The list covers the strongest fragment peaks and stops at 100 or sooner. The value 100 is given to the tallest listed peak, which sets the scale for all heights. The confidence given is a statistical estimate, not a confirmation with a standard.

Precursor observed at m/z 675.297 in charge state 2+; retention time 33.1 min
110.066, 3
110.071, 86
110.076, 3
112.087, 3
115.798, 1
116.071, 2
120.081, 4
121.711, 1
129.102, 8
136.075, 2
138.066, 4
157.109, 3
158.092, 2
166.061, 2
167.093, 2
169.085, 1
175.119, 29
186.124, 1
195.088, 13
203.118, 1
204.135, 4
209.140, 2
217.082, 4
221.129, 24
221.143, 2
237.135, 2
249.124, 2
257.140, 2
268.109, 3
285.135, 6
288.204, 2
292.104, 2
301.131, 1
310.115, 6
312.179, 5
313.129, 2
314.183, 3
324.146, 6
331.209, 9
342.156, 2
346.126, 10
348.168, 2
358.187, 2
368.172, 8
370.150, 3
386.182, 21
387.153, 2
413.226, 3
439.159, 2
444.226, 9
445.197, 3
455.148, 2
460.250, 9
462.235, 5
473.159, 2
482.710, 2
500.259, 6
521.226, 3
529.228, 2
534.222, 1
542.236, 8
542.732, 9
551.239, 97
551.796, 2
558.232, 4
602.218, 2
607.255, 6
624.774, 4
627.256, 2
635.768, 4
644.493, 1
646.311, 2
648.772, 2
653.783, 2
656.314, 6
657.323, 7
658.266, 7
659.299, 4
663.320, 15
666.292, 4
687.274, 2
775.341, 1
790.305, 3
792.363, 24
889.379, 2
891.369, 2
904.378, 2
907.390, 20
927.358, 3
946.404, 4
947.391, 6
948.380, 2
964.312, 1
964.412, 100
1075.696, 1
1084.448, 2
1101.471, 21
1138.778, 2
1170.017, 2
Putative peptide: TFHGDEYSTHR
Est. probability: 0.99
Share of listed intensity explained: 76%; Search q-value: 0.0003; Order not fixed by the main ion series: none
Annotation: H immonium (110.071), R-NH3 immonium (112.087), F immonium (120.081), Y immonium (136.075), y1-H2O (157.109), y1-NH3 (158.092), int. HG-CO (167.093), y1 (175.119), int. HG (195.088), a2 (221.129), b2 (249.124), int. FH-CO (257.140), int. FH (285.135), int. HGD (310.115), y2 (312.179), int. FHG (342.156), a3 (358.187), b3-H2O (368.172), b3 (386.182), y3 (413.226), int. HGDE (439.159), y7-H2O++ (445.197), y8++ (482.710), y4 (500.259), y9-H2O++ (542.236), y9-NH3++ (542.732), y9++ (551.239), b5 (558.232), y10++ (624.774), y5 (663.320), precursor-H2O++ (666.292), b6 (687.274), y6-NH3 (775.341), y6 (792.363), y7-H2O (889.379), y7 (907.390), y8-H2O (946.404), y8-NH3 (947.391), y8 (964.412), y9-NH3 (1084.448), y9 (1101.471)

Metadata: Protein cleavage by trypsin. Which instrument and fragmentation? Orbitrap Exploris 480 and HCD.